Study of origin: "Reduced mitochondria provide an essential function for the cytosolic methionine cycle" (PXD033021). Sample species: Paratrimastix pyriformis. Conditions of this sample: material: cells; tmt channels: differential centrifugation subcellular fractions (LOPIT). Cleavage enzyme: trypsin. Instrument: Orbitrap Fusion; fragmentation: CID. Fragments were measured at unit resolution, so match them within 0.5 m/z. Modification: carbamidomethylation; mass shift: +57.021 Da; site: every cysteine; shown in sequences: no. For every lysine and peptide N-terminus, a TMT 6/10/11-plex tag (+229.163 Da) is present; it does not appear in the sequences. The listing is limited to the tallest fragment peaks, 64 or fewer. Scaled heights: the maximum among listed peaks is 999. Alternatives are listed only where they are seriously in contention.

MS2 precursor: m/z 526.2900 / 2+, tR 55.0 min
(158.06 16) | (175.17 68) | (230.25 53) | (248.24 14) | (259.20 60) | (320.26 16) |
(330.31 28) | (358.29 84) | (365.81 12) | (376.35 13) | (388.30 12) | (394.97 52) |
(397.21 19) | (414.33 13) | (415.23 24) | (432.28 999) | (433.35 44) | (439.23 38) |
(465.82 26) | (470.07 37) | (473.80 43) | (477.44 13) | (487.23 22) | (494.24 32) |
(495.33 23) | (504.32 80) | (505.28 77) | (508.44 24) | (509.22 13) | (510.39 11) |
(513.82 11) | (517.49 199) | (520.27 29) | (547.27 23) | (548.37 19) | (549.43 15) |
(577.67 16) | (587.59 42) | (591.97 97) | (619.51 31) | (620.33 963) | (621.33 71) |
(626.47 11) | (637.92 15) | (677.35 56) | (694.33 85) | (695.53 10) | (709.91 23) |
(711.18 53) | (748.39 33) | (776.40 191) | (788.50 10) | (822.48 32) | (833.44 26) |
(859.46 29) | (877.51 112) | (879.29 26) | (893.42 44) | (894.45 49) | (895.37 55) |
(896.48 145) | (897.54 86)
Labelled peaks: y1 +R 175.17 | y4 +GVT 432.28 | y5 +D 547.27 | y6 +F 694.33 | b1 +Q 358.29 | b2 +F 505.28 | b3 +D 620.33 | b5 +GV 776.40 | b6 +T 877.51 | y2-NH3 259.20 | y4-NH3 415.23 | b2-H2O 487.23 | b6-H2O 859.46 | a1 330.31 | a5 748.39 | parent-H2O^2+ 517.49 | y4 13C 433.35 | b3 13C 621.33
Candidate: QFDGVTR 0.99
Mods: only the fixed ones
Molecular formula: C43[13C]4H75N12[15N]O14
Precursor error: -0.6 ppm
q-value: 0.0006
Protein's organism: Paratrimastix pyriformis
Neutral mass: 1050.565 Da
Order taken from the database: G4-V5